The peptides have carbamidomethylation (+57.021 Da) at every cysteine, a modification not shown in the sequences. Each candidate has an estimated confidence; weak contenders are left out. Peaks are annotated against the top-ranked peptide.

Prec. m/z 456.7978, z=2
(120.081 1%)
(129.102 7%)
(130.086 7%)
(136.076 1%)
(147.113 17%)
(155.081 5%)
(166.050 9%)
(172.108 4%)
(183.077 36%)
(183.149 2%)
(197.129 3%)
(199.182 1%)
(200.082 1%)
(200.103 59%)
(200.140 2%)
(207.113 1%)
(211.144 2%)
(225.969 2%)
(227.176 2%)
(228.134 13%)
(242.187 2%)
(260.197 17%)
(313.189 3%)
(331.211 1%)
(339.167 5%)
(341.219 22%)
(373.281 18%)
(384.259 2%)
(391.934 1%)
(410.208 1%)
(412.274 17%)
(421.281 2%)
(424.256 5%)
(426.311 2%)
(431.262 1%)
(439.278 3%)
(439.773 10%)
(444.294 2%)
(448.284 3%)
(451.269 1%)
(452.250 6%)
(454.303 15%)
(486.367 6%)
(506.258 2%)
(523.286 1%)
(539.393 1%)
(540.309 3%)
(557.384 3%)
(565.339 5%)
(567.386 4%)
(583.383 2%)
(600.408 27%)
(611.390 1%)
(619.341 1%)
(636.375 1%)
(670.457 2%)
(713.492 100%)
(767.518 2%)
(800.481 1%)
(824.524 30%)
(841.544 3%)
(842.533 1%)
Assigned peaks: [(147.113, "y1"), (260.197, "y2"), (373.281, "y3"), (486.367, "y4"), (600.408, "y5"), (713.492, "y6"), (841.544, "y7"), (421.281, "y7^2"), (200.103, "b2"), (313.189, "b3"), (540.309, "b5"), (129.102, "y1-18"), (130.086, "y1-17"), (242.187, "y2-18"), (583.383, "y5-17"), (824.524, "y7-17"), (183.077, "b2-17"), (410.208, "b4-17"), (523.286, "b5-17"), (636.375, "b6-17"), (172.108, "a2"), (448.284, "precursor-17^2"), (199.182, "internal-IL-28"), (200.140, "internal-IN-28"), (227.176, "internal-IL"), (228.134, "internal-IN"), (341.219, "internal-INI"), (454.303, "internal-INIL")]
Best match: AQINILIK
Certainty: low
Other contenders: AQLNIILK, low
These differ only by I and L, which have the same mass.

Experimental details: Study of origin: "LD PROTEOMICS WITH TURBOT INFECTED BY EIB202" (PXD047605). Sample species: Scophthalmus maximus. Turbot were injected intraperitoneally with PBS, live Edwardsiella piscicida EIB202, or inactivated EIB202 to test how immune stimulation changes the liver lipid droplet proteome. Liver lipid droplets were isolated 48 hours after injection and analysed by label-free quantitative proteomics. Sample details: material: liver lipid droplets; time: 48 hours post-injection; treatment: PBS injection (control). Digestion enzyme: trypsin. The peptide ions were fragmented by HCD; the mass spectrometer was Q Exactive HF.